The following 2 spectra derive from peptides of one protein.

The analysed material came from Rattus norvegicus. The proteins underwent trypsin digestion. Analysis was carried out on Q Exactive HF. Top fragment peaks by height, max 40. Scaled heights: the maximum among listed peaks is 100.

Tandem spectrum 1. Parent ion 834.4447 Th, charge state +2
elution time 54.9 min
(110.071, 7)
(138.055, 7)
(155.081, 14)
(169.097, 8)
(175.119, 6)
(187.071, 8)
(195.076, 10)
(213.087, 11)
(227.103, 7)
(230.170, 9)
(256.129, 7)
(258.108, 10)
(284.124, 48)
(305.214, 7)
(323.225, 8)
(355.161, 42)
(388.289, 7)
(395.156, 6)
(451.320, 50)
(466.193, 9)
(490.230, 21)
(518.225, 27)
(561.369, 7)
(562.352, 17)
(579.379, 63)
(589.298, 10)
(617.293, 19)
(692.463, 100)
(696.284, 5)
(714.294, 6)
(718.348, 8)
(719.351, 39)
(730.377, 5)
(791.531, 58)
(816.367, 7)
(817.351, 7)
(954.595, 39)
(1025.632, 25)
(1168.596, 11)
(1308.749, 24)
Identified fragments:
451.32: y_1+
579.38: y_2+
692.46: y_3+
791.53: y_4+
954.60: y_5+
1025.63: y_6+
1308.75: y_9+
714.29: b_7+
561.37: y_2-H2O+
562.35: y_2-NH3+
213.09: b_2-H2O+
696.28: b_7-H2O+
155.08: internal PG
187.07: internal GE
227.10: internal EP
258.11: internal GEA
284.12: internal EPG
355.16: internal PGEA
518.23: internal PGEAY
617.29: internal PGEAYV
305.21: tag ion
Peptide candidates:
1. ETEPGEAYVIQK(tmtpro)	99%

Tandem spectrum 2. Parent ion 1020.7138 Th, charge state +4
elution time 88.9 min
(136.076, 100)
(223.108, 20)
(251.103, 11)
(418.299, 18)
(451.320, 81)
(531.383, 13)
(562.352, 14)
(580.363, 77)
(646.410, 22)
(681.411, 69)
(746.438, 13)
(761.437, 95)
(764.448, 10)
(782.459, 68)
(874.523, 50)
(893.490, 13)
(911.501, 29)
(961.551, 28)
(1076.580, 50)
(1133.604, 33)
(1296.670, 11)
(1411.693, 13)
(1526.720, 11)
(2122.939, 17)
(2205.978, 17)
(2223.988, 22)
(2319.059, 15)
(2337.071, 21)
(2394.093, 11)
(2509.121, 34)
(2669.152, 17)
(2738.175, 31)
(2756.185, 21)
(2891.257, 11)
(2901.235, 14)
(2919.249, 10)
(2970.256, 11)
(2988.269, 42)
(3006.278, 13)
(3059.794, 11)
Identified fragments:
451.32: y_1+
580.36: y_2+
681.41: y_3+
782.46: y_4+
911.50: y_5+
418.30: b_1+
531.38: b_2+
646.41: b_3+
761.44: b_4+
874.52: b_5+
961.55: b_6+
1076.58: b_7+
1133.60: b_8+
1296.67: b_9+
1411.69: b_10+
1526.72: b_11+
2122.94: b_17+
2223.99: b_18+
2337.07: b_19+
2394.09: b_20+
2509.12: b_21+
2669.15: b_22+
2756.19: b_23+
2919.25: b_24+
3006.28: b_25+
562.35: y_2-H2O+
764.45: y_4-H2O+
893.49: y_5-H2O+
2205.98: b_18-H2O+
2319.06: b_19-H2O+
2738.18: b_23-H2O+
2901.24: b_24-H2O+
2988.27: b_25-H2O+
2891.26: a_24+
223.11: internal SY-CO
251.10: internal SY
136.08: imm. Y
Peptide candidates:
1. (tmtpro)-LLDDISN(deam)GYDDTEDGGHTLGDC(cam)SYSYETTEK(tmtpro)	99%

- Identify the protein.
  Microtubule-associated protein 1B (Map1b, P15205).